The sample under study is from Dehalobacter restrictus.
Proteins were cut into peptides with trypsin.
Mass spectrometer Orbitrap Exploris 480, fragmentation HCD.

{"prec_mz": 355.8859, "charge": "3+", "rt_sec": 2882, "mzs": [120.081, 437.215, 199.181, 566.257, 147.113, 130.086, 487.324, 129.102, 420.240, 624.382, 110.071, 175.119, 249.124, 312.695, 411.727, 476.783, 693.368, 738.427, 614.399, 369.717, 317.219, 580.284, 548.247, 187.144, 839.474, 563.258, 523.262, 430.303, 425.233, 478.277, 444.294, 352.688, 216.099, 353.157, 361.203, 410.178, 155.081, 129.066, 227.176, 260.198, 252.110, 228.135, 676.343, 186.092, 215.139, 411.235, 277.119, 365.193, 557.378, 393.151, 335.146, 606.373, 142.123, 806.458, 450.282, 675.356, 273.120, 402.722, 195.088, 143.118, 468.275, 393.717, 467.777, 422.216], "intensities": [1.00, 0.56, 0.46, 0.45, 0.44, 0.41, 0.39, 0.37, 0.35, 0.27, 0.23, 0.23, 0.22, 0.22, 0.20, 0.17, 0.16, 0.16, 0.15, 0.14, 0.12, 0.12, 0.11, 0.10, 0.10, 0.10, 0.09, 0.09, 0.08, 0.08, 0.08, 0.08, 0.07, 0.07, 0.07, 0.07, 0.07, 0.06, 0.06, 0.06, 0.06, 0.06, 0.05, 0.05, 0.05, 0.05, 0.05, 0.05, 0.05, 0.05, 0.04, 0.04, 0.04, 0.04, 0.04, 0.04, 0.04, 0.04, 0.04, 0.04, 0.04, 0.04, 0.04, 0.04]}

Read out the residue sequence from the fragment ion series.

The precursor has m/z 355.8859 and charge 3+, which gives a neutral mass of 1064.636 Da.

Reading from the C-terminal end, the y series starts at water plus a proton (19.018):
y1 147.113: +128.095 = K
y2 260.198: +113.085 = L/I
y3 317.219: +57.021 = G
y4 430.303: +113.084 = L/I
y5 487.324: +57.021 = G
y6 624.382: +137.058 = H
y7 738.427: +114.045 = N
y8 839.474: +101.047 = T
Beyond the last y ion, up to the whole peptide (MH+): 226.17 = tentatively L/I + L/I

b ladder as read from the N-terminus, with a proton (1.007) as the base:
b2 227.176: +226.169 = tentatively L/I + L/I
b ion 806.458: +579.282 = unidentified residues
Between the last b ion and the whole peptide (MH+ - H2O): 241.17 = maybe K + L/I; order not shown

These singly charged ions give only part of the sequence: <226.169>TNHGLGLK. L is written for L/I.

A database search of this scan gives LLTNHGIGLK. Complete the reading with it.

The gap of 226.169 is LL, calculated 226.168.
Calculated mass 1064.634 Da; observed 1064.636 Da.

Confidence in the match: 99%
Peak labels: 199.181 a2, 147.113 y1, 130.086 y1-NH3, 487.324 y5, 129.102 y1-H2O, 420.240 y8^2, 624.382 y6, 110.071 Imm-H, 312.695 y6^2, 411.727 y8-NH3^2, 476.783 y9^2, 738.427 y7, 369.717 y7^2, 317.219 y3, 187.144 int LT-CO, 839.474 y8, 430.303 y4, 216.099 int TN, 353.157 int TNH, 361.203 y7-NH3^2, 410.178 int TNHG, 227.176 b2, 260.198 y2, 252.110 int NH, 228.135 int GIG, 215.139 int LT, 411.235 y8-H2O^2, 365.193 int HGIG, 335.146 int TNH-H2O, 806.458 b8, 195.088 int HG, 468.275 y9-NH3^2, 467.777 y9-H2O^2, 422.216 int NHGI